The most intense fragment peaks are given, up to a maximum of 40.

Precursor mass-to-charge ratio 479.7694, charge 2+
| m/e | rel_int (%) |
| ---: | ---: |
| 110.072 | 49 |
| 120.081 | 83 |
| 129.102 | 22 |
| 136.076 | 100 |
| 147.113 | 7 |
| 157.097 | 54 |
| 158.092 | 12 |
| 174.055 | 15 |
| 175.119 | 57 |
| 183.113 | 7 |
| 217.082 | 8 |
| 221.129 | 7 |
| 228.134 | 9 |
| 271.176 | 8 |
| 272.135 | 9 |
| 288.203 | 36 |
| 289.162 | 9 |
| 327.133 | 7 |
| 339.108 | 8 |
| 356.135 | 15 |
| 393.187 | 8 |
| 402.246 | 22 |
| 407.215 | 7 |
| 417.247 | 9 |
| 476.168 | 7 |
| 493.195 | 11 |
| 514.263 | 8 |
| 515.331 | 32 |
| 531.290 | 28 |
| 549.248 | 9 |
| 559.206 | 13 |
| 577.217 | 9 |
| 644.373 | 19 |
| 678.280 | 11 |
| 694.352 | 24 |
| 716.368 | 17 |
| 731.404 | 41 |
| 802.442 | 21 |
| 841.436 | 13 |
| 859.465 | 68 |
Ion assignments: a2 (129.10), b2 (157.10), y1-17 (158.09), y1 (175.12), int SE (217.08), b3 (228.13), y2-17 (272.14), y2 (289.16), y3 (402.25), y4 (515.33), y5 (644.37), y6 (731.40), y7 (802.44), y8 (859.47)
Match: VGASEIINR (99%)
PTMs: none | Precursor error: -0.1 ppm | Bonds covered: 8 of 8 | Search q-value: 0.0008 | Neutral mass: 957.524 Da

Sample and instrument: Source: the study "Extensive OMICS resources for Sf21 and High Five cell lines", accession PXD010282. Species listed for the study: Spodoptera frugiperda and Trichoplusia ni. Experimental condition: strain: Sf21; material: cells; extract: tryptic peptides, high pH reversed-phase prefractionated; method: MaxQuant Andromeda peak list, HCD FTMS. Proteolytic enzyme: trypsin. Fragment peaks have been charge-reduced to 1+ wherever their charge could be determined.